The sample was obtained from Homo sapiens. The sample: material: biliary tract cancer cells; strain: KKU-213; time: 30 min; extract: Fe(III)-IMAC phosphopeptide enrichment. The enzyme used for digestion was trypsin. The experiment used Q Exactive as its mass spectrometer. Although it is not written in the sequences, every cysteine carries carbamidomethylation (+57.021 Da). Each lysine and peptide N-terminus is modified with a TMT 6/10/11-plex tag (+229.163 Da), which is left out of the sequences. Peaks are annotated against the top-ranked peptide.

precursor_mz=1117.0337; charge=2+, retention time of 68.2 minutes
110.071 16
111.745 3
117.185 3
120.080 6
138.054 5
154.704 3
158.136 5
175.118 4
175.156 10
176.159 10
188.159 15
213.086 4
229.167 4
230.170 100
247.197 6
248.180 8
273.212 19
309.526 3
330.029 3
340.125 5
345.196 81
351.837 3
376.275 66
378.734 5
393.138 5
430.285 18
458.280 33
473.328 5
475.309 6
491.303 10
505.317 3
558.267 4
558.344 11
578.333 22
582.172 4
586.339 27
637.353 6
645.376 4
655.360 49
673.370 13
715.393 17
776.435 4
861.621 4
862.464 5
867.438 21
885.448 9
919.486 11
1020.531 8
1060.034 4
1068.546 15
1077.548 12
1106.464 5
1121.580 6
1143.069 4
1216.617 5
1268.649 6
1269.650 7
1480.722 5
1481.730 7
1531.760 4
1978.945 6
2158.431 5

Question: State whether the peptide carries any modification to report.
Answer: Yes, modified as follows: phosphorylation on S4.

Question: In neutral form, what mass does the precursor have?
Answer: Taking the proton mass 1.00728 off the m/z and then multiplying by 2 gives 2232.053 Da.

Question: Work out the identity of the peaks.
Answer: y1 +K 376.28 | y2 +D 491.30 | y3 +S 578.33 | y4 +H 715.39 | y5 +F 862.46 | y6 +G 919.49 | y7 +T 1020.53 | y8 +T 1121.58 | y9 +F 1268.65 | y11 +PD 1480.72 | b1 +D 345.20 | b2 +L 458.28 | b3 +Q 586.34 | b4-98 655.36 | b6-98 867.44 | a2 430.29 | a3 558.34 | int. PD 213.09 | int. HSD 340.13 | imm H 110.07 | imm F 120.08 | whole tag 230.17 | y9 isotope 1269.65 | y11 isotope 1481.73

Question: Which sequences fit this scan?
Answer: DLQS[+79.9663]PDFTTGFHSDK
Certainty: 99%